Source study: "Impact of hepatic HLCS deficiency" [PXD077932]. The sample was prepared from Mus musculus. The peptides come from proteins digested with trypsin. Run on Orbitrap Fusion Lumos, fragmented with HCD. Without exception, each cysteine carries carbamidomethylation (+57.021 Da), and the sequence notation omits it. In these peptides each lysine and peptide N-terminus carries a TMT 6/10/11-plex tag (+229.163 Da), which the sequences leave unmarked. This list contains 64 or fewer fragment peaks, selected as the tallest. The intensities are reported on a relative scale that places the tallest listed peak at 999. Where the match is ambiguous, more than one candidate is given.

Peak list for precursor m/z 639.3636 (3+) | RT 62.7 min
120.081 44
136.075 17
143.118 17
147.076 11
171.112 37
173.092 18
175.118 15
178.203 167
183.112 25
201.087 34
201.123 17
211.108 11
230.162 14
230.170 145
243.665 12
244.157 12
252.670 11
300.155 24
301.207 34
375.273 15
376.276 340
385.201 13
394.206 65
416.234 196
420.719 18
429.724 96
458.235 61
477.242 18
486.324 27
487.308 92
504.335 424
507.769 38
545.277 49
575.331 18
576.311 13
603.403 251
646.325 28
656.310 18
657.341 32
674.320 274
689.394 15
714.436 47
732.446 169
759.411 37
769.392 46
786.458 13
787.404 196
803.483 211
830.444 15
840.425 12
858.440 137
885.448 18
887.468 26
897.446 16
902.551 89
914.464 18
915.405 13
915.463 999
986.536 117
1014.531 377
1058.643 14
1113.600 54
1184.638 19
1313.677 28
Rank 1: AN(+0.98)EELAGVVAEVQK - confident, 99%
Modified residues: deamidation on N2 | Formula: C78[13C]8H144N18[15N]2O28 | Mass error: +1.1 ppm | Share of listed intensity explained: 86% | Order not shown by the fragments: none
Annotated peaks: 915.463 = b7, 504.335 = y2, 1014.531 = b8, 376.276 = y1, 674.320 = b4, 603.403 = y3, 803.483 = y5, 416.234 = b2, 787.404 = b5, 732.446 = y4, 230.170 = whole tag, 858.440 = b6, 986.536 = a8, 487.308 = y2-NH3, 902.551 = y6, 1113.600 = b9, 545.277 = b3, 714.436 = y4-H2O, 769.392 = b5-H2O, 171.112 = internal VA, 759.411 = a5, 301.207 = b1, 201.087 = internal AE, 646.325 = a4, 1313.677 = b11, 486.324 = y2-H2O, 887.468 = a7, 300.155 = internal VAE, 1184.638 = b10, 173.092 = internal AE-CO, 656.310 = b4-H2O, 143.118 = internal VA-CO, 897.446 = b7-H2O, 830.444 = a6, 1058.643 = y8, 786.458 = y5-NH3, 244.157 = y2-NH3^2, 840.425 = b6-H2O, 252.670 = y2^2